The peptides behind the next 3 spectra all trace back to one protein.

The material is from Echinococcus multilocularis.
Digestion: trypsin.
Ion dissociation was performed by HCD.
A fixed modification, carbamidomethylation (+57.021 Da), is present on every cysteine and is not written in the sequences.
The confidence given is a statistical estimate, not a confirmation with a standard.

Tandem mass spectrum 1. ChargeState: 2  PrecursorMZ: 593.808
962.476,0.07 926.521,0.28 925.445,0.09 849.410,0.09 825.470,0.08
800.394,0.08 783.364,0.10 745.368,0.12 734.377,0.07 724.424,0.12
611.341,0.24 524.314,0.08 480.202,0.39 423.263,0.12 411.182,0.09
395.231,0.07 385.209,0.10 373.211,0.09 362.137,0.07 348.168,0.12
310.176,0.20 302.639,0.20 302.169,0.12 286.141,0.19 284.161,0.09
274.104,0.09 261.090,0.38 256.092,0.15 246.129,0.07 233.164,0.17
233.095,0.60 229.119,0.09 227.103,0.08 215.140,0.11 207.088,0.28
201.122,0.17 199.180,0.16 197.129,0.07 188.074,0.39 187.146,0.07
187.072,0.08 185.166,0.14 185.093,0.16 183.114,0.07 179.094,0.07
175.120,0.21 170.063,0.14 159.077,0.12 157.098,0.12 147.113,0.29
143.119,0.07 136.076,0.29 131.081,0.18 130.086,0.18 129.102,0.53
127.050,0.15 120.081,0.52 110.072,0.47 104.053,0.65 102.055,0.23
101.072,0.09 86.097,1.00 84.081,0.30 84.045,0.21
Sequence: METTLSTLYK
Conf.: 99%
Marked peaks: 84.045 immonium E-H2O | 84.081 immonium K-NH3 | 86.097 immonium L/I | 102.055 immonium E | 104.053 immonium M | 129.102 y1-H2O | 130.086 y1-NH3 | 136.076 immonium Y | 147.113 y1 | 233.095 a2 | 261.090 b2 | 284.161 int TLS-H2O | 302.169 int TLS | 310.176 y2 | 362.137 b3 | 423.263 y3 | 524.314 y4 | 611.341 y5 | 724.424 y6 | 825.470 y7 | 926.521 y8

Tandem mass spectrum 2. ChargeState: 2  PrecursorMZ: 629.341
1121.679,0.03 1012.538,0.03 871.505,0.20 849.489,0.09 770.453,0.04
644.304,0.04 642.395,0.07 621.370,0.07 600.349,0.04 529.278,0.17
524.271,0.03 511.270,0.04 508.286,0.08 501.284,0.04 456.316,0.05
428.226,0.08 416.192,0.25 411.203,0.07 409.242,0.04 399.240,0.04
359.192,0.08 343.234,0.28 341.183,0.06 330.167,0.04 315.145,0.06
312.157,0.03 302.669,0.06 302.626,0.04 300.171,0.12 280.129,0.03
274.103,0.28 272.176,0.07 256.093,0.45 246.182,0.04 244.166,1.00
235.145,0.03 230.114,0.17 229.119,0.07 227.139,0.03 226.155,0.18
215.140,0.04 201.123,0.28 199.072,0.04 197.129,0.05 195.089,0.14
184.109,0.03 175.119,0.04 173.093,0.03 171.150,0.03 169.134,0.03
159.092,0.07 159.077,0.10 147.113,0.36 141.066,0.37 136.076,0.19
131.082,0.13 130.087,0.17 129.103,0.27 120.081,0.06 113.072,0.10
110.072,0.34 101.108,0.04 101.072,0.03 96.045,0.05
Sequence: GTDITQWIVPK
Conf.: 90%
Marked peaks: 101.072 immonium Q | 101.108 immonium K | 129.103 y1-H2O | 130.087 y1-NH3 | 131.082 a2 | 141.066 b2-H2O | 147.113 y1 | 159.077 b2 | 159.092 immonium W | 169.134 int VP-CO | 197.129 int VP | 201.123 int DI-CO | 215.140 int IT | 226.155 y2-H2O | 227.139 y2-NH3 | 229.119 int DI | 230.114 int TQ | 244.166 y2 | 256.093 b3-H2O | 272.176 int WI-CO | 274.103 b3 | 300.171 int WI | 312.157 int TDI-H2O | 315.145 int QW | 330.167 int TDI | 343.234 y3 | 399.240 int WIV | 416.192 int TQW | 428.226 int QWI | 456.316 y4 | 529.278 int ITQW | 642.395 y5 | 770.453 y6 | 871.505 y7
Likely interfering peptide: HGSLLLLDYVK (2+), giving 195.089 b2 | 246.182 y2 | 409.242 y3 | 508.286 b5 | 524.271 y4 | 621.370 b6 | 849.489 b8

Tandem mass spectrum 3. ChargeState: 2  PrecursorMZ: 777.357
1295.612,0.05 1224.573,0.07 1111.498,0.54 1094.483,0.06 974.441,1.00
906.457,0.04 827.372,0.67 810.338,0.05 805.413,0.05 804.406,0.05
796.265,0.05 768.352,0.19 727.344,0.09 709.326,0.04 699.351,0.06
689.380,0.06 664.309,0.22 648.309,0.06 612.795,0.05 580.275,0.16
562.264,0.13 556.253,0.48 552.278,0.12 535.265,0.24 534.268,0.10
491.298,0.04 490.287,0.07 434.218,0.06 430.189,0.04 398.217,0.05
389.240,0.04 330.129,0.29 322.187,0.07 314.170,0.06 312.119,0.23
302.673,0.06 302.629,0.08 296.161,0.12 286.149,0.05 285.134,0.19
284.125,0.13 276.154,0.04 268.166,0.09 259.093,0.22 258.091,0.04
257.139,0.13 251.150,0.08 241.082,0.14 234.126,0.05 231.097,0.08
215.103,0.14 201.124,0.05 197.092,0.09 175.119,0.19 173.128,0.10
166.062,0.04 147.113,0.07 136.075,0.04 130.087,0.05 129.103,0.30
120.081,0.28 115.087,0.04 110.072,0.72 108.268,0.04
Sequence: EEALHFYETMQR
Conf.: 99%
Marked peaks: 110.072 immonium H | 120.081 immonium F | 136.075 immonium Y | 175.119 y1 | 231.097 a2 | 241.082 b2-H2O | 251.150 int LH | 257.139 int HF-CO | 259.093 b2 | 285.134 int HF | 286.149 y2-NH3 | 296.161 int EAL-H2O | 312.119 b3-H2O | 314.170 int EAL | 322.187 int ALH | 330.129 b3 | 398.217 int LHF | 434.218 y3 | 535.265 y4 | 552.278 a5 | 556.253 y8++ | 562.264 b5-H2O | 580.275 b5 | 612.795 y9++ | 648.309 y10++ | 664.309 y5 | 699.351 a6 | 709.326 b6-H2O | 727.344 b6 | 768.352 parent-H2O++ | 810.338 y6-NH3 | 827.372 y6 | 974.441 y7 | 1111.498 y8 | 1224.573 y9 | 1295.612 y10

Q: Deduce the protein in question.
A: Pyruvate dehydrogenase E1 component subunit alpha (A0A068Y8I5).

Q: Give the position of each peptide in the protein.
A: EEALHFYETMQR (52-63), METTLSTLYK (67-76), GTDITQWIVPK (373-383).

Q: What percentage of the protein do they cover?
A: Sequence coverage is 9% (33 of 384 residues).